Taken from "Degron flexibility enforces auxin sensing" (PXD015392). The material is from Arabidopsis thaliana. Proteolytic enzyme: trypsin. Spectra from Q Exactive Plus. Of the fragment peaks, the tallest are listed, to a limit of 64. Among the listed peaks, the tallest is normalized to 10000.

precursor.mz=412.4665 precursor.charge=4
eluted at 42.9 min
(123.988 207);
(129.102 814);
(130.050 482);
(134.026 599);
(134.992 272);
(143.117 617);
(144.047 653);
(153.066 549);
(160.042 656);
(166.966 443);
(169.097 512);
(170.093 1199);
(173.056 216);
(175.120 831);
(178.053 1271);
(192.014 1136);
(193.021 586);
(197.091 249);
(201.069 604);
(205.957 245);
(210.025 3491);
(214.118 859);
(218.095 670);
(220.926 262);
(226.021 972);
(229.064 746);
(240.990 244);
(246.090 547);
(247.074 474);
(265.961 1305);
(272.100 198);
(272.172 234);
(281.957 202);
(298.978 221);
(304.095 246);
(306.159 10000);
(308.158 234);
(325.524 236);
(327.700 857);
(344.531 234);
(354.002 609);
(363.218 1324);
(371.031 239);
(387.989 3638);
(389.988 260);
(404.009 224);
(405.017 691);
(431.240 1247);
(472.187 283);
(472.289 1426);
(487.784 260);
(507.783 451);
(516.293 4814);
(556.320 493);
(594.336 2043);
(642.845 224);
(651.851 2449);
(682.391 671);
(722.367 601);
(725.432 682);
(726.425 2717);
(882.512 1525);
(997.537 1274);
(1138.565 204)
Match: VNMDGVGIGRKVDMR 99%
Chemical formula: C67H119N23O21S2 | Monoisotopic mass: 1645.8392 Da | Mass error: -1.4 ppm | Bonds covered: 8 of 14 | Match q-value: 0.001 | Neutral mass: 1645.837 Da | Residues whose order the peaks leave open: V1-N2, G5-V6, G9-D13
Assigned peaks: 306.16 y2, 516.29 y9 2+, 651.85 y12 2+, 594.34 y11 2+, 431.24 y7 2+, 214.12 b2, 175.12 y1, 507.78 y9-NH3 2+, 487.78 y8 2+, 197.09 b2-NH3, 304.10 internal-MDG, 325.52 y8 3+, 344.53 y9 3+, 642.85 y12-H2O 2+